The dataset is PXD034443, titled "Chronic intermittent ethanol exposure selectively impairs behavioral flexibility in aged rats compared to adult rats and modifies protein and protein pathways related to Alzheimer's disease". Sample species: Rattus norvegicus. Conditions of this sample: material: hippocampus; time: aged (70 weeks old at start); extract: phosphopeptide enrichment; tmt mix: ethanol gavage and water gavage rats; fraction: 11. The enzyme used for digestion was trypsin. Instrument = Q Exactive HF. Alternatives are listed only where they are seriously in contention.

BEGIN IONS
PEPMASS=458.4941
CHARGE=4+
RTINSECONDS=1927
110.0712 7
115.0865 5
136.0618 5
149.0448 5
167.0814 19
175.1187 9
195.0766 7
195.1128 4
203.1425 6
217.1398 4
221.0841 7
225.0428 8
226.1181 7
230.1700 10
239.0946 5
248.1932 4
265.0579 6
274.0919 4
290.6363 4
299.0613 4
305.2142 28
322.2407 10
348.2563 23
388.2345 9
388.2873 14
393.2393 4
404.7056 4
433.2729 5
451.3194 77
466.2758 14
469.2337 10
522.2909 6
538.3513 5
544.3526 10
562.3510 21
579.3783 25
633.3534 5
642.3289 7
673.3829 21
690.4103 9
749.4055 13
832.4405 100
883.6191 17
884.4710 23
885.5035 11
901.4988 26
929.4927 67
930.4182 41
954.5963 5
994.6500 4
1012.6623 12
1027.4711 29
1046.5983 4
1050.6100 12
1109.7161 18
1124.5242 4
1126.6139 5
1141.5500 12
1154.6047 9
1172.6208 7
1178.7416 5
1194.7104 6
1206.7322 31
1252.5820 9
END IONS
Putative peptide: [+304.2071]-QC[+57.0215]RT[+79.9663]PPQQK[+304.2071] (0.99)
PTMs: a TMTpro tag on the N-terminus, carbamidomethylation on C2, phosphorylation on T4 and a TMTpro tag on K9
Chemical formula: C62[13C]14H130N19[15N]4O24PS
Monoisotopic mass: 1829.9468 Da
Error: +0.2 ppm
Matched intensity: 49%
Bond coverage: 7 of 8
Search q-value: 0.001
Assigned peaks:
451.3194 y(1)
579.3783 y(2)
433.2729 b(1)
749.4055 b(3)
930.4182 b(4)
1027.4711 b(5)
1124.5242 b(6)
1252.5820 b(7)
562.3510 y(2)-17
690.4103 y(3)-17
832.4405 b(4)-98
929.4927 b(5)-98
1154.6047 b(7)-98
195.1128 internal PP
226.1181 internal PQ
305.2142 intact tag